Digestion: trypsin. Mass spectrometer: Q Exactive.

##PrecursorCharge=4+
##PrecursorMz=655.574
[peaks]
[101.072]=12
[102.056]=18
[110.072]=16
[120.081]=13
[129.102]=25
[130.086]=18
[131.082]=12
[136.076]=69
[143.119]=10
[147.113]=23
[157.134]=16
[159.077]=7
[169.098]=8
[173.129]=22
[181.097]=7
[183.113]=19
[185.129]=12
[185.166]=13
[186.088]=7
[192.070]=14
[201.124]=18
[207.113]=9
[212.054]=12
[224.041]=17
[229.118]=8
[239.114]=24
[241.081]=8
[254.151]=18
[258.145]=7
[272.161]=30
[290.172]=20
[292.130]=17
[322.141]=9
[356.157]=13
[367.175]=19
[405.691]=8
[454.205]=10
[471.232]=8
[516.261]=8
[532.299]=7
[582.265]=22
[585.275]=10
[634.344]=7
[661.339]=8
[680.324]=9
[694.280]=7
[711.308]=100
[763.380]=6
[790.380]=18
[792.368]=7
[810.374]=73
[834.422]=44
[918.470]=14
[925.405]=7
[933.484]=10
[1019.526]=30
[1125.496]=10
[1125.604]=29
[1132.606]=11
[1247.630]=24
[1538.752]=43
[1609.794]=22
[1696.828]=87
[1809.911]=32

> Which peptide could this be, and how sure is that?
THQSQEVISAYQDLTKEELEE[+14.0157]K (high, 85%)

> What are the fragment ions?
Imm-Q: 101.072
Imm-E: 102.056
Imm-H: 110.072
y1-H2O: 129.102
y1-NH3: 130.086
internal-SA-CO: 131.082
Imm-Y: 136.076
y1: 147.113
internal-SA: 159.077
internal-IS-CO: 173.129
internal-IS-H2O: 183.113
internal-IS: 201.124
internal-EV: 229.118
b2: 239.114
internal-KE: 258.145
y2-H2O: 272.161
y2: 290.172
internal-YQ: 292.130
internal-SAY: 322.141
b6++: 356.157
b3: 367.175
b7++: 405.691
b4: 454.205
y4: 532.299
b5: 582.265
y5: 661.339
b6-NH3: 694.280
b6: 711.308
y6: 790.380
b7-H2O: 792.368
b7: 810.374
y7: 918.470
y8: 1019.526
y9: 1132.606
y10: 1247.630
y12: 1538.752
y13: 1609.794
y14: 1696.828
y15: 1809.911

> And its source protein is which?
Lysine--tRNA ligase (lysS, P37477), residues 40 to 61.

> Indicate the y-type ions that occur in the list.
y1, y2, y4, y5, y6, y7, y8, y9, y10, y12, y13, y14 and y15.

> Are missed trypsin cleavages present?
The missed-cleavage count is 1, with no cut after K16.